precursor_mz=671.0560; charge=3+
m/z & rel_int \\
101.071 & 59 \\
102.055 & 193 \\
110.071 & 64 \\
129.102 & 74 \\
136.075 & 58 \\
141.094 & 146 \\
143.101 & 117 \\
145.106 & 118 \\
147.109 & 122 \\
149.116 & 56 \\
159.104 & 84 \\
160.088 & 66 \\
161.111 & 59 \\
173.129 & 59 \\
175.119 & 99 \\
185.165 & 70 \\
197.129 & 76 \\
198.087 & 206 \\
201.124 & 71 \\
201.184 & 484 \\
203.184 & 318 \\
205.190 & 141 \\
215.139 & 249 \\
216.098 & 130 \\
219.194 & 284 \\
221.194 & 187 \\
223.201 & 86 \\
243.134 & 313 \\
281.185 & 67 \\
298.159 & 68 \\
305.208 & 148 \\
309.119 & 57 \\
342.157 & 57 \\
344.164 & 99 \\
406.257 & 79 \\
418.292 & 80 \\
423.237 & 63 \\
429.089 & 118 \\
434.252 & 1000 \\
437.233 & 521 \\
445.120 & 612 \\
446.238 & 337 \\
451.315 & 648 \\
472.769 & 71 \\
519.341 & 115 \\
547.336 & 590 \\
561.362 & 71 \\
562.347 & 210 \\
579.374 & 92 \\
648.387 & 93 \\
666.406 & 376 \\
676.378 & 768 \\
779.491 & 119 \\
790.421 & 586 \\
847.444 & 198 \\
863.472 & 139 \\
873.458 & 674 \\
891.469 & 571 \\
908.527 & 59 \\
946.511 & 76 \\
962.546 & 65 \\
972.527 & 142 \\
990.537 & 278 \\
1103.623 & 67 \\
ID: [iTRAQ8plex]-ELENTVLELSQK[iTRAQ8plex] - very strong
PTMs: an iTRAQ 8-plex tag on the N-terminus and an iTRAQ 8-plex tag on K12
Elemental formula: C74[13C]14H151N21[15N]2O29
Precursor mass error: +0.2 ppm
Matched intensity: 61%
From protein: Golgin subfamily A member 4 (Golga4, Q5U4E6)
Measured neutral mass: 2010.146 Da
Fragment annotation: {"y1": 451.32, "y2": 579.37, "y3": 666.41, "y4": 779.49, "y5": 908.53, "b1": 434.25, "b2": 547.34, "b3": 676.38, "b4": 790.42, "b5": 891.47, "b6": 990.54, "b7": 1103.62, "y2-H2O": 561.36, "y2-NH3": 562.35, "b5-H2O": 873.46, "b6-H2O": 972.53, "a1": 406.26, "a2": 519.34, "a3": 648.39, "a5": 863.47, "a6": 962.55, "int. TV-CO": 173.13, "int. NT-H2O": 198.09, "int. TV": 201.12, "int. LE-CO": 215.14, "int. NT": 216.10, "int. LE": 243.13, "imm. Q": 101.07, "imm. E": 102.06, "intact tag": 305.21}

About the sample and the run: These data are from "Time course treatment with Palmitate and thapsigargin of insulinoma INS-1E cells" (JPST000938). The sample was taken from Rattus rattus. Experimental condition: material: INS-1E insulinoma cells; strain: INS-1E. Protease used: trypsin. MS2 spectra: HCD, acquired on LTQ Orbitrap Velos.